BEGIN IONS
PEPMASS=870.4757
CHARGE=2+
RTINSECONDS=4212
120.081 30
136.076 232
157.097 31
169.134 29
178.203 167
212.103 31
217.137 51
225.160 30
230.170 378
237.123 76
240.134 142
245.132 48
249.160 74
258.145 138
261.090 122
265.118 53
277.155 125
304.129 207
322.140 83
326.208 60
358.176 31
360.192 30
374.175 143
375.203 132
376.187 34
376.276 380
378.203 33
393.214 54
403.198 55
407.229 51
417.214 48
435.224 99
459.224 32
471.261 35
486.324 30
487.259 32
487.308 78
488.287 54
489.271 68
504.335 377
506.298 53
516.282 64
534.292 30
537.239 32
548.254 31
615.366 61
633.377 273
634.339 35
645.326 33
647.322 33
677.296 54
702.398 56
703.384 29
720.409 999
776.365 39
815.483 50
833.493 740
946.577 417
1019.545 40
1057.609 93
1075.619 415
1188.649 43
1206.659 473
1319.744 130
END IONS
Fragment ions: 720.409: y4; 833.493: y5; 1206.659: y8; 946.577: y6; 1075.619: y7; 376.276: y1; 230.170: tag ion; 504.335: y2; 633.377: y3; 136.076: imm. Y; 304.129: int(GTY-H2O); 374.175: int(LME); 240.134: b3-H2O; 258.145: b3; 1319.744: y9; 277.155: int(YL); 261.090: int(ME); 435.224: int(GTYL); 1057.609: y7-H2O; 322.140: int(GTY); 487.308: y2-NH3; 237.123: int(TY-CO); 249.160: int(YL-CO); 516.282: b5-H2O; 615.366: y3-H2O; 702.398: y4-H2O; 403.198: b4-H2O; 506.298: a5; 265.118: int(TY); 217.137: int(LM-CO); 815.483: y5-H2O; 245.132: int(LM); 1188.649: y8-H2O; 776.365: b7-H2O; 647.322: b6-H2O; 378.203: int(TYL); 537.239: int(YLME); 487.259: int(LMEL); 157.097: b2; 360.192: int(TYL-H2O); 534.292: b5; 486.324: y2-H2O; 703.384: y4-NH3
Proposed sequence: VGTYLMELLSEQK(+229.16)
Estimated probability: 99%
PTMs: a TMT 6/10/11-plex tag on K13
Bond coverage: 11 of 12

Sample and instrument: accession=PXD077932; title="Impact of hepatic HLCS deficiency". This one is from Mus musculus. Conditions of this sample: run type: fraction series; material: liver; genotype: Hlcs floxed; time: 24 h fasted; tmt mix: eGFP-injected control and iCre-injected Hlcs liver knockout; fraction: 7. Enzyme used for proteolysis: trypsin. How were the spectra acquired? On Orbitrap Fusion Lumos, using HCD.